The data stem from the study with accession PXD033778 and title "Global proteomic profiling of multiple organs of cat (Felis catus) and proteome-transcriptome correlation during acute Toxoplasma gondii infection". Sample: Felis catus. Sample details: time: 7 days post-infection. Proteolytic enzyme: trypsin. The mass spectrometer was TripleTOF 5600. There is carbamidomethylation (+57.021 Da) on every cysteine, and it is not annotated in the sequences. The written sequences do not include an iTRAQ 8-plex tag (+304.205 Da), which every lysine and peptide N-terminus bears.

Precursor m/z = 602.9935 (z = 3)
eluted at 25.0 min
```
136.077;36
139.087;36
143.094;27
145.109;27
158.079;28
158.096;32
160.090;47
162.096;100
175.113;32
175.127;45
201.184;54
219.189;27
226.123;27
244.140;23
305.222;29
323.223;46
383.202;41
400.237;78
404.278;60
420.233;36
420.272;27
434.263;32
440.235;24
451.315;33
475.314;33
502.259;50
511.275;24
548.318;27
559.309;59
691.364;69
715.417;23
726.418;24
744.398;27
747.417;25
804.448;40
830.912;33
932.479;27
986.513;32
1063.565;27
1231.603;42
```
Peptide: DRPAMQLYQPGAR
Match probability: 0.99
Modified residues: only the fixed ones
Formula: C71[13C]7H127N24[15N]O22S
Monoisotopic mass: 1805.9513 Da
Error: +4.1 ppm
Matched intensity: 21%
Bonds covered: 4 of 12
Protein: UPF3 domain-containing protein (UPF3B, A0ABI7VUT9)
Residues: 437-449
Fragment annotation:
- 136.077: imm. Y
- 383.202: y4-NH3+
- 420.233: b1+
- 502.259: b6++
- 559.309: b2-NH3+
- 726.418: b4-H2O+
- 932.479: y8+
- 1231.603: y11+